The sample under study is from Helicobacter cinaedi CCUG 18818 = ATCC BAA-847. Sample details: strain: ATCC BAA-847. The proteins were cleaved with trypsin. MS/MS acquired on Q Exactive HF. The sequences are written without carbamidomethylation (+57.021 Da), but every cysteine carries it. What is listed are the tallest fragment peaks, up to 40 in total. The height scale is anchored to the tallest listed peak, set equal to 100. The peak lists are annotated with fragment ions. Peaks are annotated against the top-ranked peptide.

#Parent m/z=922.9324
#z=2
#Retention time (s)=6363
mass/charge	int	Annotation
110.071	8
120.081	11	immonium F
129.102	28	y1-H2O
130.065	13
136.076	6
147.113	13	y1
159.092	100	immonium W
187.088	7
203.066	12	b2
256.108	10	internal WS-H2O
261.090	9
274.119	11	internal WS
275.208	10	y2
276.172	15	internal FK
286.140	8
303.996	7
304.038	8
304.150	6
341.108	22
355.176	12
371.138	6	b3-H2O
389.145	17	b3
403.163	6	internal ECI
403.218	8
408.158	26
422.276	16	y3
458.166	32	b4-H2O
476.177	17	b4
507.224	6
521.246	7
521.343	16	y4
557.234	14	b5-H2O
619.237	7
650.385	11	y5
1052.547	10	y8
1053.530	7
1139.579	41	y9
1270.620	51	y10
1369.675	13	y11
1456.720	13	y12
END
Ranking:
  SDWSVMSECIEVFKK: almost certain, 99%
PTMs: only the fixed ones
Calculated mass: 1843.8485 Da
Mass error: +1.0 ppm
Explained intensity: 74%
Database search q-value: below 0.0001
From protein: N5-carboxyaminoimidazole ribonucleotide mutase (purE, A0AAI8MLA5)
Protein positions: 12-26
Order taken from the database: S1-D2, E8-I10